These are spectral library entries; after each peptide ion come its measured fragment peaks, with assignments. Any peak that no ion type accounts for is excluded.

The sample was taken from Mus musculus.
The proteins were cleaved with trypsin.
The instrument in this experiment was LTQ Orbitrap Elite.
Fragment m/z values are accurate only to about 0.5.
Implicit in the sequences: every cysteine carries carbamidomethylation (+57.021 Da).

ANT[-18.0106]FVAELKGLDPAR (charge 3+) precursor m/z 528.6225
175.17 158 y1
186.20 159 b2
269.14 163 b3
286.35 85 y5²⁺
343.14 999 y3
399.12 508 b4-NH3
400.24 99 b4-NH3+i
435.43 331 y8²⁺
467.04 498 y13³⁺
500.22 683 y9²⁺
505.17 148 y14³⁺
515.39 152 b5
535.49 232 y10²⁺
569.29 57 b6-NH3
571.44 83 y5
584.81 431 y11²⁺
621.33 167 b12²⁺
628.47 483 y6
658.60 360 y12²⁺
700.02 297 y13²⁺
715.53 137 b7
757.23 129 y14²⁺
Assignment confidence: 90%

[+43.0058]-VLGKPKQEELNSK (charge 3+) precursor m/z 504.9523
175.05 115 y3²⁺
228.34 27 a2
234.27 76 y2
256.30 55 b2
313.33 40 b3
348.32 52 y3
415.61 92 y7-H2O²⁺
461.47 81 y4
536.83 229 y9²⁺
573.49 36 y5-NH3
590.58 129 y5
629.50 999 y11²⁺
685.91 620 y12²⁺
719.50 178 y6
720.48 47 y6+i
794.65 87 b7
1072.77 41 y9
Assignment confidence: 85%